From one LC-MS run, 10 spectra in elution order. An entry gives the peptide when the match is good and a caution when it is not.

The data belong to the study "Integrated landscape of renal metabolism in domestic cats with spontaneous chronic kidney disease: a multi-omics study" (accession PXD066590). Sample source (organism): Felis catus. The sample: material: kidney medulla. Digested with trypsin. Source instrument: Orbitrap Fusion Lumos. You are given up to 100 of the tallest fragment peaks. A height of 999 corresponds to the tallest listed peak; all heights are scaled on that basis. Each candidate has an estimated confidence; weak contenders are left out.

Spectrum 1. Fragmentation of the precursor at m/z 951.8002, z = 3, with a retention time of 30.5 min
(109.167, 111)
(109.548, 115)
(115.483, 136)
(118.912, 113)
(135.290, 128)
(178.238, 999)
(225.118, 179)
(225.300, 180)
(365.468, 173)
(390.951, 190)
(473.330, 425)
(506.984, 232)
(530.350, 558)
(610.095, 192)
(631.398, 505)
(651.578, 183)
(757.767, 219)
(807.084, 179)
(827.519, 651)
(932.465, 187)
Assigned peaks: nothing assigned
Sequences that fit: unassigned

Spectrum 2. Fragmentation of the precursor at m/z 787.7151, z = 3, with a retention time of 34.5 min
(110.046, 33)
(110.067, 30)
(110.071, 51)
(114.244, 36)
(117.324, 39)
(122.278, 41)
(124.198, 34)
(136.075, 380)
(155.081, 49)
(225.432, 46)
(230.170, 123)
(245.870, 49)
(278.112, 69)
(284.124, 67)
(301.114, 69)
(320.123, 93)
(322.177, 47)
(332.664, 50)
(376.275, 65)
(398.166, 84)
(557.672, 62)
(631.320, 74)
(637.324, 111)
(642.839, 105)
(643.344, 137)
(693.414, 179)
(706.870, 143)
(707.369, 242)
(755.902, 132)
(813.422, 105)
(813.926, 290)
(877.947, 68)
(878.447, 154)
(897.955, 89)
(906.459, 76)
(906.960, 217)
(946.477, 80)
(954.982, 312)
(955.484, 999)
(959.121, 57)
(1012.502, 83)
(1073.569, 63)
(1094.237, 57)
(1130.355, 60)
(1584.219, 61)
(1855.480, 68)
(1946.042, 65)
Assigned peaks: nothing assigned
Sequences that fit: no peptide assigned

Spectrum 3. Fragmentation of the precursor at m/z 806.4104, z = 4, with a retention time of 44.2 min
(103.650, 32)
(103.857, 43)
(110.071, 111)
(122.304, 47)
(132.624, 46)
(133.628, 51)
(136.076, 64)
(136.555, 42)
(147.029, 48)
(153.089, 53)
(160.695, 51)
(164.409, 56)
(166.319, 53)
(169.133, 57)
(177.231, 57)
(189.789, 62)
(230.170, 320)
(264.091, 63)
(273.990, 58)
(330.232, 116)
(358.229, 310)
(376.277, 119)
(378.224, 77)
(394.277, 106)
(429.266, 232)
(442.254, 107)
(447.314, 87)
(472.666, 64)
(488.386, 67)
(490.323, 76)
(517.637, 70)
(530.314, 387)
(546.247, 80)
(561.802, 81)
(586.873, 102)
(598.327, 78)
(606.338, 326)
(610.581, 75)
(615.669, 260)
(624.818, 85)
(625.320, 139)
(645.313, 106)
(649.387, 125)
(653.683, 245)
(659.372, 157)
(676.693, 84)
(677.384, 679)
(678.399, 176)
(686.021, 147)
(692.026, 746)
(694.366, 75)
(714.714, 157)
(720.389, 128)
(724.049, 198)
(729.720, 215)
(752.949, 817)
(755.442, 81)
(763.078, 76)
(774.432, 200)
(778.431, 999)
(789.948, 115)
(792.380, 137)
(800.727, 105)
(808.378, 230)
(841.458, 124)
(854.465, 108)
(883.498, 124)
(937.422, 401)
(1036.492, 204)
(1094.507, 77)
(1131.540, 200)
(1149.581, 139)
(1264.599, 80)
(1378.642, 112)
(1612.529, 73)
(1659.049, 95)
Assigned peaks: nothing assigned
Sequences that fit: unknown

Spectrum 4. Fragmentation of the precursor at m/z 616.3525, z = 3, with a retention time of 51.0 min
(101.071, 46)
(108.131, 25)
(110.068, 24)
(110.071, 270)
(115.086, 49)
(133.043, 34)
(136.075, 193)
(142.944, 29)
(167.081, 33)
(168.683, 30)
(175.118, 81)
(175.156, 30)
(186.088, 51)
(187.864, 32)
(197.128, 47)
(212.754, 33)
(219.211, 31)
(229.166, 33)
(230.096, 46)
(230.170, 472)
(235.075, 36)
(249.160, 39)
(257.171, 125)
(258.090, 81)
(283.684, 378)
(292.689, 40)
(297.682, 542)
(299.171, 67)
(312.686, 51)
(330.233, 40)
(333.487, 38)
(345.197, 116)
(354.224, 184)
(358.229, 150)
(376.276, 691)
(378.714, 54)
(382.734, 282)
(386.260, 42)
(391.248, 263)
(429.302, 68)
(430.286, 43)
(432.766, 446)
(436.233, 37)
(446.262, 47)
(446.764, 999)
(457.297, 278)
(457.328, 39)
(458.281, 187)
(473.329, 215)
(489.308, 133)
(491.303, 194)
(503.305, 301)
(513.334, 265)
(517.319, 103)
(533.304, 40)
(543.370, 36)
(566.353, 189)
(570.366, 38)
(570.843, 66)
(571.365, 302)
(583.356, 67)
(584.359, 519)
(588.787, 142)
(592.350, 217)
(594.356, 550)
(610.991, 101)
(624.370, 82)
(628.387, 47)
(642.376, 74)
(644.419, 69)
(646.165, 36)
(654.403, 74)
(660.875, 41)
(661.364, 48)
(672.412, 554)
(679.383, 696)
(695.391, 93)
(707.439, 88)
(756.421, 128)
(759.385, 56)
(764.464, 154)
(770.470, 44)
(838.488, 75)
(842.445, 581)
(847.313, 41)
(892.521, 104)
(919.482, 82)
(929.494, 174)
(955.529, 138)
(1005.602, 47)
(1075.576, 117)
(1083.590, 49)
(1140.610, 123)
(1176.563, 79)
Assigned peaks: nothing assigned
Sequences that fit: not identified
Seems to contain ions of: [+229.1629]-DLLTPC[+57.0215]YNEHK[+229.1629] (3+), giving y1 376.276, b2 458.281, y2 513.334, b3 571.365, y3 642.376, b4 672.412, y4 756.421, y5 919.482, b6 929.494, y7 1176.563

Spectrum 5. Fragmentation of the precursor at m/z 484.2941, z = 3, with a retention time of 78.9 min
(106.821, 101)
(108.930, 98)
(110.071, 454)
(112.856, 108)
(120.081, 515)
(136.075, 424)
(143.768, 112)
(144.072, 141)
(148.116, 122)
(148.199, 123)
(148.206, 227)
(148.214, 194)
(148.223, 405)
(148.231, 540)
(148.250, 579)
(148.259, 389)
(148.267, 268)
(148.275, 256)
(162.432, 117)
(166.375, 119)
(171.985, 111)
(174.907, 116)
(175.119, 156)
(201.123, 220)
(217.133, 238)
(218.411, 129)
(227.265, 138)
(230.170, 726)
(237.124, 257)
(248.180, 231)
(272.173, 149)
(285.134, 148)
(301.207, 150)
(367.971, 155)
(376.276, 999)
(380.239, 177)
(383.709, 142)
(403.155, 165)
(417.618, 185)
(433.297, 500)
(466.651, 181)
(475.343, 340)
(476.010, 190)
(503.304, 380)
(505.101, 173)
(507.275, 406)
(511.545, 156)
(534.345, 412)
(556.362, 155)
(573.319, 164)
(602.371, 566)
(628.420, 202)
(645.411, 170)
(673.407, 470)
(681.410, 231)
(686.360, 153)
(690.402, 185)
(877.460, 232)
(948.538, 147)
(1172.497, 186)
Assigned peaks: y1 376.276, y2 433.297, y3 534.345, y4 681.410, b3 503.304, b4 602.371, b5 673.407, a5 645.411, imm(F) 120.081, tag ion 230.170
Sequences that fit:
1. [+229.1629]-SVSVAPFTGK[+229.1629] (0.98)

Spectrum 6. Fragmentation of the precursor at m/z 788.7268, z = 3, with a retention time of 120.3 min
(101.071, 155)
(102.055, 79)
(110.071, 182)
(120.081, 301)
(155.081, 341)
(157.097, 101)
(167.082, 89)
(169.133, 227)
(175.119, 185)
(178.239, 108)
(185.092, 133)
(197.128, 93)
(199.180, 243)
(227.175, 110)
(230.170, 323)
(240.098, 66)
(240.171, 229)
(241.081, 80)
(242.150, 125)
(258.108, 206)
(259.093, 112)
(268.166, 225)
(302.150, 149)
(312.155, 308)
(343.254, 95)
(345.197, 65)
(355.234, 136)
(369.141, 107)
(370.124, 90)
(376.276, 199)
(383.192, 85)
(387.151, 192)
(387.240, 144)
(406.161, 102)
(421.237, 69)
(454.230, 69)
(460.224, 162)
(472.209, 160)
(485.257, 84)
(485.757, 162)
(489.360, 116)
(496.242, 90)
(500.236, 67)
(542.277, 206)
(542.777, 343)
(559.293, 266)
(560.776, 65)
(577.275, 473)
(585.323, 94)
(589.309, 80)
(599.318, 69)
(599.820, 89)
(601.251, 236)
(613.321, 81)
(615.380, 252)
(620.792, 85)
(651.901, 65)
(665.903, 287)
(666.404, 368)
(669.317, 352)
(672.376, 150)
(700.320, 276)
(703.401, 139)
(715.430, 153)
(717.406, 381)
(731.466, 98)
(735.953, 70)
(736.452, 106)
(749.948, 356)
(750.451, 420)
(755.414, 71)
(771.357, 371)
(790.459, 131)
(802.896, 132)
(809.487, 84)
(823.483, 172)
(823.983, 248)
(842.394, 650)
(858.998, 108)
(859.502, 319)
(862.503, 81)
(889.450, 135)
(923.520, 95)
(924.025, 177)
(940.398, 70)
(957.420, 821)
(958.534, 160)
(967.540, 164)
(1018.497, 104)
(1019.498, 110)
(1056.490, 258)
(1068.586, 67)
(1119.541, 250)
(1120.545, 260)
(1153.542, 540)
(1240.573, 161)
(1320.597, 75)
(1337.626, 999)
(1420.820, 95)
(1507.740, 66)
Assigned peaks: nothing assigned
Sequences that fit: no peptide assigned

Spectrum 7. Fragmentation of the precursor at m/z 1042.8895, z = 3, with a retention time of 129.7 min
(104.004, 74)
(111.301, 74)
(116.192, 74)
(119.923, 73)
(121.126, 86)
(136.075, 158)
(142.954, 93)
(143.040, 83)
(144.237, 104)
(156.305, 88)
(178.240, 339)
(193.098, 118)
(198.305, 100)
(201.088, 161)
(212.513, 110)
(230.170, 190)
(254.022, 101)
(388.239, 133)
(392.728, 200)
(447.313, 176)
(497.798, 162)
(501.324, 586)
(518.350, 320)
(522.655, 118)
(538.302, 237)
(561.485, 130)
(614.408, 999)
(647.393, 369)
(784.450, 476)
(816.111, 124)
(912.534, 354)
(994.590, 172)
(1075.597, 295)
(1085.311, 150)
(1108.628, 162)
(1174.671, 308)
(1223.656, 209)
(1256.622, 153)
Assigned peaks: nothing assigned
Sequences that fit: none found
Seems to contain ions of: [+229.1629]-TGLIPSNYVAEQAESIDNPLHEAAK[+229.1629] (3+), giving b2 388.239, y2 447.313, b3 501.324, y3 518.350, b4 614.408, y4 647.393, y5 784.450, b7 912.534, y7 994.590, b8 1075.597, y8 1108.628, b9 1174.671, y9 1223.656

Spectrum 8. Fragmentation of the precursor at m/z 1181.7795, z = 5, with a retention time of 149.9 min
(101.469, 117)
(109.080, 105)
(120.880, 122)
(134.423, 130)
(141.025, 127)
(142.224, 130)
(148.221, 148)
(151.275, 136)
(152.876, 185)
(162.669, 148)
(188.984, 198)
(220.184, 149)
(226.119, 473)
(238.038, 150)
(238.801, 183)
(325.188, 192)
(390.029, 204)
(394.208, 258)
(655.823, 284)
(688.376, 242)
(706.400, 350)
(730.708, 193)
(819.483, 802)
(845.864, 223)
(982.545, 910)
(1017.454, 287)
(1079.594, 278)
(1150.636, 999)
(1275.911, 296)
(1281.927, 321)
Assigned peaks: nothing assigned
Sequences that fit: not identified

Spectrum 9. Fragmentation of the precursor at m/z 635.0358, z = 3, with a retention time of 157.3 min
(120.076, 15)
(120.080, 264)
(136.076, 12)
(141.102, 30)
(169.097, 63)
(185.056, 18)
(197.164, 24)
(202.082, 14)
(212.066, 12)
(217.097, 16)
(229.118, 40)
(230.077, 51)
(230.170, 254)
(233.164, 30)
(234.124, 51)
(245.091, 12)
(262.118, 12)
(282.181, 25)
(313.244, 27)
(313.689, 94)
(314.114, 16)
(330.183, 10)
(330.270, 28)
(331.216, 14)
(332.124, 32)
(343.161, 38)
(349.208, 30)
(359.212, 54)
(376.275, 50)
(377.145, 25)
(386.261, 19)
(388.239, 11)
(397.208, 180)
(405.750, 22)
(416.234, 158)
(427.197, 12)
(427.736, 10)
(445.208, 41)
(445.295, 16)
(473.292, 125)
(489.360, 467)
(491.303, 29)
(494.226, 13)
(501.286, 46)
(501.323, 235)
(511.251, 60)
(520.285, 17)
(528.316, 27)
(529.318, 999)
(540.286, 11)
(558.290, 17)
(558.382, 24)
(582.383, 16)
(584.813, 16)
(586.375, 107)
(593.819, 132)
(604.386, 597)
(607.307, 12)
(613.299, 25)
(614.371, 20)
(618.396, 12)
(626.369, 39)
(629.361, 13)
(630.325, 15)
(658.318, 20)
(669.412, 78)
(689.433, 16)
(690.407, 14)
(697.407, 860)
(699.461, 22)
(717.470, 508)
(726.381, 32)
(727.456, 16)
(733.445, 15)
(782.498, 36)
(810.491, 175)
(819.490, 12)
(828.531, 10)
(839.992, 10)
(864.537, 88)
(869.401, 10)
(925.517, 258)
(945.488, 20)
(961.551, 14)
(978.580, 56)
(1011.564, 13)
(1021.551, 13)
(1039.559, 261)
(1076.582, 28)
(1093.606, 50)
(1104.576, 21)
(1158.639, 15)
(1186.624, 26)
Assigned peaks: nothing assigned
Sequences that fit: unassigned

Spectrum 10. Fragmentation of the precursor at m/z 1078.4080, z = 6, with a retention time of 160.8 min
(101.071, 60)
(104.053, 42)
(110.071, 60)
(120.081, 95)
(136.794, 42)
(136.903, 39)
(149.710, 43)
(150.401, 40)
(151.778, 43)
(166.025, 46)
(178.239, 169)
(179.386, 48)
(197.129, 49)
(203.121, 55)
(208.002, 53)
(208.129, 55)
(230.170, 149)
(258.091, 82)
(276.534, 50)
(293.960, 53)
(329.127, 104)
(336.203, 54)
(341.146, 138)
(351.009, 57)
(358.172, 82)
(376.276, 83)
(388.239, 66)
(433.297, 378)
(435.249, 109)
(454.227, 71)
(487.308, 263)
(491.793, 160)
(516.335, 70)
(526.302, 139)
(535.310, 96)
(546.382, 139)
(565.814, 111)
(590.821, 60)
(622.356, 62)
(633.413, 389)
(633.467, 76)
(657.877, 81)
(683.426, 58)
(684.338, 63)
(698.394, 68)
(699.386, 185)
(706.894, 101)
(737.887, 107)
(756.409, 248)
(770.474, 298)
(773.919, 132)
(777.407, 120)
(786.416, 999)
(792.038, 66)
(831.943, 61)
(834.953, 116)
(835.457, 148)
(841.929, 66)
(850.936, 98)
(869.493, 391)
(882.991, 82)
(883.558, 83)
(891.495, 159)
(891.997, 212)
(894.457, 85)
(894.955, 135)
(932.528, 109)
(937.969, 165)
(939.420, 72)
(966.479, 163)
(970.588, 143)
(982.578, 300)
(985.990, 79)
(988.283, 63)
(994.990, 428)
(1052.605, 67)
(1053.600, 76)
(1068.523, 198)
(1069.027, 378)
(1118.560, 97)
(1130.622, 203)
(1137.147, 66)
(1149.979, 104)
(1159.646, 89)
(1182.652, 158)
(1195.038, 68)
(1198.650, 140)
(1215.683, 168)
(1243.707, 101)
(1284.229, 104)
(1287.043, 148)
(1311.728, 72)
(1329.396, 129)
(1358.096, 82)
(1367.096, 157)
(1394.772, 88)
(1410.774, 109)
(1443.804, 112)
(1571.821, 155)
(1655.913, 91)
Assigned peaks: nothing assigned
Sequences that fit: unassigned